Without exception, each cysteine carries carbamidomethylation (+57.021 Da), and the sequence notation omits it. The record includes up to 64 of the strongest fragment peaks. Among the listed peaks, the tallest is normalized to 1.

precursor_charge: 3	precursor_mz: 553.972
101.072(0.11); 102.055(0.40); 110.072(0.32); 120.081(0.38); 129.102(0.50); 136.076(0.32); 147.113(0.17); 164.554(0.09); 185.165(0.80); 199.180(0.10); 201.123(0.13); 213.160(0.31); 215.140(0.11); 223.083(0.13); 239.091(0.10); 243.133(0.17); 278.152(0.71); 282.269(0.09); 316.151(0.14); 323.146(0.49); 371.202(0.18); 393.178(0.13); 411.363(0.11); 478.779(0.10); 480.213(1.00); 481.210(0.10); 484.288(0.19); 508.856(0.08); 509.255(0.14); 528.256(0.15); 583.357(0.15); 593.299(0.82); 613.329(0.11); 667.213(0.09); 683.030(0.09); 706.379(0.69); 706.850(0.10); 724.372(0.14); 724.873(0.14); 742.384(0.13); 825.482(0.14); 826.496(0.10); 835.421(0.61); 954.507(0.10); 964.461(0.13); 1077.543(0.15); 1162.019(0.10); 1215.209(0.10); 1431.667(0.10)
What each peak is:
  147.113 y1 +K
  278.152 y2 +M
  393.178 y3 +D
  480.213 y4 +S
  593.299 y5 +L
  706.379 y6 +L
  835.421 y7 +E
  964.461 y8 +E
  1077.543 y9 +L
  583.357 b5
  825.482 b7 +LE
  954.507 b8 +E
  129.102 y1-H2O
  185.165 VL-CO internal
  201.123 LS internal
  213.160 VL internal
  215.140 LE-CO internal
  243.133 LE internal
  316.151 LSD internal
  101.072 Q immonium
  102.055 E immonium
Rank 1: KVLNQLEELLSDMK (prob. 99%)
Modified residues: none
Elemental formula: C72H126N18O24S
Calculated monoisotopic mass: 1658.8913 Da
Backbone bonds with an ion: 9 of 13
Precursor neutral mass: 1658.894 Da

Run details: The sample was obtained from Homo sapiens. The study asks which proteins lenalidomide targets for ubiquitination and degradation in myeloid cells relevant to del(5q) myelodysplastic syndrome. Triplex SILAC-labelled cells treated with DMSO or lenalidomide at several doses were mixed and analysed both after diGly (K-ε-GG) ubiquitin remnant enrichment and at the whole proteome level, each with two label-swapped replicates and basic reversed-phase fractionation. Conditions of this sample: extract: diGly (K-epsilon-GG) ubiquitin remnant enrichment; method: triplex SILAC (light/medium/heavy), basic reversed-phase fractionation, Q Exactive; silac mix: light DMSO, medium lenalidomide 1 uM, heavy lenalidomide 10 uM; fraction: 7. Fragmentation | HCD.